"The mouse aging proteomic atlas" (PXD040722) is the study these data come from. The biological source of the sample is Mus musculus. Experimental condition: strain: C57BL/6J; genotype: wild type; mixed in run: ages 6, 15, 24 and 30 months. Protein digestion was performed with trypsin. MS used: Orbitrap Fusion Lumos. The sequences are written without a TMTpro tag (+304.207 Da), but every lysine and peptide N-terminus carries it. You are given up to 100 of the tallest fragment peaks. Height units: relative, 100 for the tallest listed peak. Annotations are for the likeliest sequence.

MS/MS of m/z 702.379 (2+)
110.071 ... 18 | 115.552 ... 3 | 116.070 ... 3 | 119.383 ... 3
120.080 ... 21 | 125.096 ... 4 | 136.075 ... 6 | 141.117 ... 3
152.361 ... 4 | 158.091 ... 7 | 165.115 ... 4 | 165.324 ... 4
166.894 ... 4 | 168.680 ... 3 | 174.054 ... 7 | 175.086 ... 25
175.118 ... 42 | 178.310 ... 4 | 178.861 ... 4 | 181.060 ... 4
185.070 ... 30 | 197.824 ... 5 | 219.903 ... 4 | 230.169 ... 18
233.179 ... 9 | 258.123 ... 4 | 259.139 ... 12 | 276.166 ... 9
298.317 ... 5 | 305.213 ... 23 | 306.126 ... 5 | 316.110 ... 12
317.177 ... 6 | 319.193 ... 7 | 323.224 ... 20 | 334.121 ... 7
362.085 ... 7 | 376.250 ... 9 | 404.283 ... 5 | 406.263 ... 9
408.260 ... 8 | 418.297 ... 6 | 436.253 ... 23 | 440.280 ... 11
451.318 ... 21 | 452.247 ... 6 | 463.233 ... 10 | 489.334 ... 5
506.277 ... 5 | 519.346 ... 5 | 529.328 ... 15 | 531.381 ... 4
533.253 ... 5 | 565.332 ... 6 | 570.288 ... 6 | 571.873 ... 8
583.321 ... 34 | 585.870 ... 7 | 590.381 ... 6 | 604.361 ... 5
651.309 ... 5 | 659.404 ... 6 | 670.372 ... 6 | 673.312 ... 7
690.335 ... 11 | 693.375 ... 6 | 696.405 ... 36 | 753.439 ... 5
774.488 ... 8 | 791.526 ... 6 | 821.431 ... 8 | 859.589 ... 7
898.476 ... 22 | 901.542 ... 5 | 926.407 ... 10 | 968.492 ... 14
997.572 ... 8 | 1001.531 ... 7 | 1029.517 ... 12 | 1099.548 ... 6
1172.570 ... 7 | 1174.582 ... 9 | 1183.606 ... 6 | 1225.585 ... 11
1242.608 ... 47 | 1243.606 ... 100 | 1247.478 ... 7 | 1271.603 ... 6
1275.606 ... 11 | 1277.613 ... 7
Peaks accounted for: y_1 175.118; y_2 276.166; y_4 506.277; y_6 821.431; y_7 968.492; b_1 436.253; b_2 583.321; b_3 696.405; b_4 898.476; b_5 1029.517; y_1-NH3 158.091; y_2-NH3 259.139; y_5-H2O 690.335; a_1 408.260; parent-H2O++ 693.375; int(FLW(+15.99)) 463.233; imm. F 120.080; whole tag 305.213
Rank 1: MFLW(+15.99)MVTR - toss-up / MFLWM(+15.99)VTR - toss-up
Positional isomers that this scan does not fully resolve.
Observed mass: 1402.743 Da